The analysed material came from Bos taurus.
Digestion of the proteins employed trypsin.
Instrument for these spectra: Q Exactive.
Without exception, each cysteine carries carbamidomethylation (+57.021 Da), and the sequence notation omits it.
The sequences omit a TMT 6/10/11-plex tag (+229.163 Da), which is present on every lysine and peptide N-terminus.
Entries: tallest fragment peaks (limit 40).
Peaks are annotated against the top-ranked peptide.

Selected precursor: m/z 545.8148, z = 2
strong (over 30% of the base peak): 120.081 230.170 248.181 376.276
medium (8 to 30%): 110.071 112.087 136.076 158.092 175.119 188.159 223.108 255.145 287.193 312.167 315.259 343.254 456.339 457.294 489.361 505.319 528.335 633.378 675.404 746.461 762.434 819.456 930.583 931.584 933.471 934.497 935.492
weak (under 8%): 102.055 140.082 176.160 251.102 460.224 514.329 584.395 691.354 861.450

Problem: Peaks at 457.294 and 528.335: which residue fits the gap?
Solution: Peak-to-peak difference 71.041; matches alanine (A), residue mass 71.037.

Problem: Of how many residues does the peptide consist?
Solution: It contains 9 residues.

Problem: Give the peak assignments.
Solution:
175.119  y1
691.354  y7
287.193  b1
457.294  b3
528.335  b4
675.404  b5
762.434  b6
819.456  b7
158.092  y1-NH3
255.145  y2-NH3
312.167  y3-NH3
112.087  immonium R-NH3
120.081  immonium F
230.170  intact tag

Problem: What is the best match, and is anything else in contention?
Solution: GLGAFSGPR
Conf.: 99%